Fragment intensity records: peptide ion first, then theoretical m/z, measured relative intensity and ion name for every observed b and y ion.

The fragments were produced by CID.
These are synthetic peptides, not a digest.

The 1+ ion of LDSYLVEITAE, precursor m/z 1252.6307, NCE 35
479.214 31 b4
562.272 46 y5
592.298 77 b5
661.340 31 y6
691.366 138 b6
774.424 62 y7
820.409 539 b7
933.493 1000 b8
937.488 46 y8
1024.520 15 y9
1034.540 708 b9
1105.578 923 b10

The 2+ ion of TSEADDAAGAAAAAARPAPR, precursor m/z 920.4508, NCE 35
440.262 130 y4
511.796 20 y11++
540.307 40 y12++
575.826 10 y13++
611.344 1000 y14++
667.400 10 y6
668.858 610 y15++
690.258 10 b7
726.371 40 y16++
738.437 20 y7
749.350 30 b17++
761.890 180 y17++
809.474 30 y8
826.411 70 y18++
869.927 20 y19++
880.511 50 y9
889.353 90 b10
951.548 20 y10
1079.607 20 y12
1150.644 20 y13
1221.681 10 y14
1400.640 70 b16
1568.730 20 b18
1665.783 10 b19

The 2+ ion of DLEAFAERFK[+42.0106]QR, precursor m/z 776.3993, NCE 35
229.118 10 b2
303.178 10 y2
358.161 30 b3
429.198 30 b4
473.283 40 y3
488.770 10 y7++
562.304 30 y8++
576.266 20 b5
597.823 410 y9++
620.352 100 y4
647.304 10 b6
662.344 20 y10++
718.886 1000 y11++
932.447 40 b8
1079.516 20 b9
1249.621 50 b10
1377.680 80 b11

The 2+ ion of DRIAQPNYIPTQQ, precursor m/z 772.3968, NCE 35
275.135 20 y2
456.257 130 b4
473.235 560 y4
584.315 310 b5
584.809 70 b10++
586.320 140 y5
681.368 20 b6
699.362 180 b12++
714.883 100 y12++
749.383 60 y6
795.411 30 b7
958.474 120 b8
960.479 230 y8
1071.558 1000 b9
1088.537 30 y9
1269.659 30 b11
1397.717 30 b12

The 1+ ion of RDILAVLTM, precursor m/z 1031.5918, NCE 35
364.190 90 y3
385.219 80 b3
463.258 30 y4
498.303 210 b4
534.296 30 y5
569.341 420 b5
647.380 10 y6
668.409 500 b6
760.464 10 y7
781.493 650 b7
882.541 1000 b8